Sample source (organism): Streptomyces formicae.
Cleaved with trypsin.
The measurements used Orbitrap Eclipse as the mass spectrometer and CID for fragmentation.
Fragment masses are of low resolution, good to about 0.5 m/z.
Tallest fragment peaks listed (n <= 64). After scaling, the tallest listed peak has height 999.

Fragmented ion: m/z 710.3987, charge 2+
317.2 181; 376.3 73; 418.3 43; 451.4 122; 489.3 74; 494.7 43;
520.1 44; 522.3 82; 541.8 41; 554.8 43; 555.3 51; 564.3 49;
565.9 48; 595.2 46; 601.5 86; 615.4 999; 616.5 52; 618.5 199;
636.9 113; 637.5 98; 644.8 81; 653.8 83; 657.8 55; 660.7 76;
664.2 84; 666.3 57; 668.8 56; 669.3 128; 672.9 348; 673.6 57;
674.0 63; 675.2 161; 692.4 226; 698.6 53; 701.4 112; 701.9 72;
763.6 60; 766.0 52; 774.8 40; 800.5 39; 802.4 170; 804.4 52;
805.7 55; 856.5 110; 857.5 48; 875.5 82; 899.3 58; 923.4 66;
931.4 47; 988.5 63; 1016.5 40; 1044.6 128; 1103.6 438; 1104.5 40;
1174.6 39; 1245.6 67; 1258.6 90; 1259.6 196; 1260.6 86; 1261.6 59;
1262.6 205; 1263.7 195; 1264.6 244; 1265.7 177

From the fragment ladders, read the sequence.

From precursor m/z 710.3987 and charge 2+, the neutral mass comes to 1418.783 Da.

The y ladder begins at 19.018 (water plus a proton) and is read from the C-terminus:
y? 317.2: +298.2 = a gap that this step does not resolve
y? 802.4: +485.2 = a gap that this step does not resolve
y? 931.4: +129.0 = E
y? 1044.6: +113.2 = L/I
How far from the last y ion to MH+? 375.2 = A with the terminal +304.21

b series | from N-terminus | start H+ (1.007):
b1 376.3: +375.3 = A with the terminal +304.21
b2 489.3: +113.0 = L/I
b3 618.5: +129.2 = E
b4 804.4: +185.9 = W
b5 875.5: +71.1 = A
b6 988.5: +113.0 = L/I
b7 1103.6: +115.1 = D
b8 1174.6: +71.0 = A
b9 1245.6: +71.0 = A
Interval from the last b ion to the full peptide (MH+ less H2O): 156.2 = R

(tmtpro)-ALEWALDAAR is the matched peptide, and its calculated mass is 1418.784 Da. The steps do not tell L from I, so the letters chosen there are not shown by the ladders.

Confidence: 0.99
Ions assigned:
y3	317.2
b1	376.3
b2	489.3
b3	618.5
p-18^2	701.4
y7	802.4
b4	804.4
b5	875.5
y8	931.4
b6	988.5
y9	1044.6
b7	1103.6
b7 iso1	1104.5
b8	1174.6
b9	1245.6